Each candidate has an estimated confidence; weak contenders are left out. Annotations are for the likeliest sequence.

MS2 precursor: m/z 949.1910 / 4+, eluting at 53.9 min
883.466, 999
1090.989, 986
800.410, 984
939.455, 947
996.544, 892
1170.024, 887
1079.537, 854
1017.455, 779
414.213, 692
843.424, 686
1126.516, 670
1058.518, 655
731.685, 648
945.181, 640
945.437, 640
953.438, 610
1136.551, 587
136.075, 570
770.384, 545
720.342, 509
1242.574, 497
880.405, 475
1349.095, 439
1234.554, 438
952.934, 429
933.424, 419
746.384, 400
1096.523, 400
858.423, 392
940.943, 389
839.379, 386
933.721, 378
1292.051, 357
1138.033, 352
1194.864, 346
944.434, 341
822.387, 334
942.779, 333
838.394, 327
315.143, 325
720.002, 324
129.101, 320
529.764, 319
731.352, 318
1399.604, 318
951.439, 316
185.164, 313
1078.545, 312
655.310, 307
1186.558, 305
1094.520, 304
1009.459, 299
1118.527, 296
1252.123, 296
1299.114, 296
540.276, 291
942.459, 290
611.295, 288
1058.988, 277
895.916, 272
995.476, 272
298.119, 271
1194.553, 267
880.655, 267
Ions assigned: 838.394 y8; 839.379 y15²⁺; 895.916 y16²⁺; 952.934 y17²⁺; 1017.455 y18²⁺; 1090.989 y19²⁺; 1126.516 y20²⁺; 1170.024 y21²⁺; 1234.554 y22²⁺; 1292.051 y23²⁺; 1349.095 y24²⁺; 1399.604 y25²⁺; 933.424 y25³⁺; 414.213 b3; 770.384 b6; 883.466 b7; 996.544 b8; 945.437 b16²⁺; 129.101 y1-H2O; 944.434 y17-NH3²⁺; 1058.988 y19-CH4SO²⁺; 136.075 imm Y; 953.438 y17²⁺ 13C
Interpretation: YIHLNELLTNDESAFENLM(ox)GNRNNHNSNTSTSK, very likely
Chemical formula: C157H245N49O59S; Calculated monoisotopic mass: 3792.7398 Da; Cleavages seen: 15 of 32; From protein: Transcription regulatory protein SNF12 (SNF12, P53628); Location: 335-367; Taxon: Saccharomyces cerevisiae; Residues the ladder does not order: Y1-H3, L4-E6, M19-H25, N26-K33

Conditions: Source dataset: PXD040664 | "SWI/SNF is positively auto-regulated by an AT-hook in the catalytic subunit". The sample was prepared from Saccharomyces cerevisiae. Recorded for this sample: material: purified SWI/SNF complex bound to nucleosomes; treatment: BS3 crosslinking; dose: 115 uM BS3; time: 2 h crosslinking. The enzyme used for digestion was trypsin. The measurements used LTQ Orbitrap Elite as the mass spectrometer and HCD for fragmentation.